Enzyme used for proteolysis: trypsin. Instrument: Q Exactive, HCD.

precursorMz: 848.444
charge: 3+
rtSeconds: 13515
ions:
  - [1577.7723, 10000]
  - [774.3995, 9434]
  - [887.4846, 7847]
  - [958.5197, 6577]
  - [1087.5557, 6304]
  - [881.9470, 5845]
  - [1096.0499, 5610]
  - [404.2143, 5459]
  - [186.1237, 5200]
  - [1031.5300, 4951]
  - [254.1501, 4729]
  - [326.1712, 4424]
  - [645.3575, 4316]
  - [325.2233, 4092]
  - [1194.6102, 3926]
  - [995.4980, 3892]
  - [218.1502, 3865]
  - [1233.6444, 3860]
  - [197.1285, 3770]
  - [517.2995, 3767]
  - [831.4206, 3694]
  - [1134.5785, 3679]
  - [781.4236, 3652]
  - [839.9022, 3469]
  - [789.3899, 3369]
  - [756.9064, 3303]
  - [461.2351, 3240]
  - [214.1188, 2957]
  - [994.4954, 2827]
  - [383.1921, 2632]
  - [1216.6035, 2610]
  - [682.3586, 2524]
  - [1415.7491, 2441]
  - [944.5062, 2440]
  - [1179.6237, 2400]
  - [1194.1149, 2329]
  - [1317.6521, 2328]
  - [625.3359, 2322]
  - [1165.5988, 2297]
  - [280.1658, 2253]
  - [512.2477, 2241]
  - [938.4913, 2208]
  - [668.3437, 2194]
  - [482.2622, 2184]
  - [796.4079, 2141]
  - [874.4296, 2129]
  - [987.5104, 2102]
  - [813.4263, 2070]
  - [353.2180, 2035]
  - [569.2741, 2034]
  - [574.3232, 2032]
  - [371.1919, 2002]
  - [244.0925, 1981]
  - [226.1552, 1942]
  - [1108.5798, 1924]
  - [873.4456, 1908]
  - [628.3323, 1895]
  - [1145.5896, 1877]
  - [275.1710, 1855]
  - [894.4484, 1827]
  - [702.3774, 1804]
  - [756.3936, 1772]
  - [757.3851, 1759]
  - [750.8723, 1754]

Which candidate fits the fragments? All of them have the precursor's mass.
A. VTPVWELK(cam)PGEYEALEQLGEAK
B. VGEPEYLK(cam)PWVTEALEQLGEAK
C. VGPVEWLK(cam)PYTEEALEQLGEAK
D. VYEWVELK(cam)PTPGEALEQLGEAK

The peptide is VGPVEWLK(cam)PYTEEALEQLGEAK (C). b and y ions matched to peaks: 8 for A, 10 for B, 23 for C and 8 for D.

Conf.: good, 90%
Peak annotations: 218.1502 is y2; 404.2143 is y4; 517.2995 is y5; 645.3575 is y6; 774.3995 is y7; 887.4846 is y8; 958.5197 is y9; 1087.5557 is y10; 1216.6035 is y11; 1317.6521 is y12; 1577.7723 is y14; 789.3899 is y14 2+; 881.9470 is y15 2+; 938.4913 is y16 2+; 1031.5300 is y17 2+; 1096.0499 is y18 2+; 1145.5896 is y19 2+; 1194.1149 is y20 2+; 796.4079 is y20 3+; 254.1501 is b3; 353.2180 is b4; 482.2622 is b5; 668.3437 is b6; 781.4236 is b7; 628.3323 is y6-NH3; 756.3936 is y7-H2O; 226.1552 is a3; 325.2233 is a4; 197.1285 is PV internal; 326.1712 is PVE internal; 371.1919 is LEQ internal; 383.1921 is GPVE internal; 512.2477 is PVEW internal; 625.3359 is PVEWL internal; 1194.6102 is y20 2+ iso1